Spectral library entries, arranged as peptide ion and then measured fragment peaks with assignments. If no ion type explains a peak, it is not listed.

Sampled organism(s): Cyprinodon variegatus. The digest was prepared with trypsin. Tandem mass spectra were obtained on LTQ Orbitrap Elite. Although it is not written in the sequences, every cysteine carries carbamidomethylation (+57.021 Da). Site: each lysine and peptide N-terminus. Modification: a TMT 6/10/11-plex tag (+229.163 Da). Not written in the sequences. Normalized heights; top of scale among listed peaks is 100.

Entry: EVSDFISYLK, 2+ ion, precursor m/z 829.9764
120.0808 9 immonium F
136.0758 8 immonium Y
230.1700 97 whole tag
302.1347 5 internal VSD
331.2176 32 a1
350.1354 6 internal SDF
359.2128 66 b1
376.2757 37 y1
430.2869 14 a2
458.2810 25 b2
489.3593 20 y2
545.3148 7 b3
642.3284 3 b4-H2O
652.4233 18 y3
660.3392 100 b4
739.4548 23 y4
779.4120 18 a5
789.3999 4 b5-H2O
807.4083 52 b5
852.5365 9 y5
892.4984 8 a6
920.4922 23 b6
989.5132 15 b7-H2O
999.6030 8 y6
1007.5245 23 b7
1114.6353 5 y7
1152.5688 8 b8-H2O
1201.6609 7 y8
1658.9430 19 precursor
Match confidence: firm

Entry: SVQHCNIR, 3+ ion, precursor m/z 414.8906
101.0710 14 immonium Q
110.0715 100 immonium H
112.0870 4 immonium R-NH3
133.0430 12 immonium C(cam)
158.0925 7 y1-NH3
175.1189 35 y1
200.1396 7 internal VQ-CO
228.1347 6 internal VQ
230.1703 31 whole tag
271.1766 7 y2-NH3
275.0808 29 internal CN
288.2037 8 y2
317.2023 70 b1
341.1982 7 b4^2
350.1725 7 y5^2
385.2195 5 y3-NH3
388.2759 29 a2
398.2598 6 b2-H2O
402.2455 15 y3
516.3345 15 a3
544.3289 43 b3
545.2497 11 y4-NH3
562.2766 75 y4
664.3608 4 b4-NH3
681.3873 5 b4
699.3356 19 y5
810.3656 7 y6-NH3
827.3964 5 y6
Match confidence: firm

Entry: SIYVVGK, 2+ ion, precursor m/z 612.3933
136.0758 7 immonium Y
230.1701 100 whole tag
289.2071 13 a1
317.2022 31 b1
376.2752 26 y1
402.2924 10 a2
412.2751 4 b2-H2O
430.2859 26 b2
433.2978 28 y2
532.3662 16 y3
565.3537 5 a3
593.3488 42 b3
631.4335 9 y4
692.4178 27 b4
763.4899 3 a5
791.4819 6 b5
794.4937 17 y5
1223.7778 29 precursor
Match confidence: firm